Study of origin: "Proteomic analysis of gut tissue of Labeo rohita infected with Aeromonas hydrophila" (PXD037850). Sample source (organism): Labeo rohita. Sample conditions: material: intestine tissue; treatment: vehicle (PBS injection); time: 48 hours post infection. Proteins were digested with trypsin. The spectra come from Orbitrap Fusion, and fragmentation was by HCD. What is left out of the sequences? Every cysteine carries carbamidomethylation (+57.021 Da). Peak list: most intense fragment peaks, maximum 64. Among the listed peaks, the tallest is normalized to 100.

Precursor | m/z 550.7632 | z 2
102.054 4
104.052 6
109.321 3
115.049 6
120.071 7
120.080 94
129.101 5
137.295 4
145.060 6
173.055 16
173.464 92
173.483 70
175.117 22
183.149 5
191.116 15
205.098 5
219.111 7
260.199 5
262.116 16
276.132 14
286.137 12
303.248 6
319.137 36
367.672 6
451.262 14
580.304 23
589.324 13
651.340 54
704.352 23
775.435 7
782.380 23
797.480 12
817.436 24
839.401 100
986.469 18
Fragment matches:
ion	m/z
Imm-E	102.054
Imm-M	104.052
b1	115.049
Imm-F	120.080
y1	175.117
b2	262.116
b3	319.137
y3	451.262
y4	580.304
y5	651.340
y6	782.380
y7	839.401
y8	986.469
Shortlist:
1. (+43.01)-AFGMAEYLR, 90%
Modified residues: carbamylation on the N-terminus
Molecular formula: C49H73N13O14S
Backbone bonds with an ion: 7 of 8
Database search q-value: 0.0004
Protein match: Profilin (ROHU_019712, A0A498N678)
Residues: 127-135
Organism: Labeo rohita
Measured neutral mass: 1099.512 Da
Residues whose order the peaks leave open: Y7-L8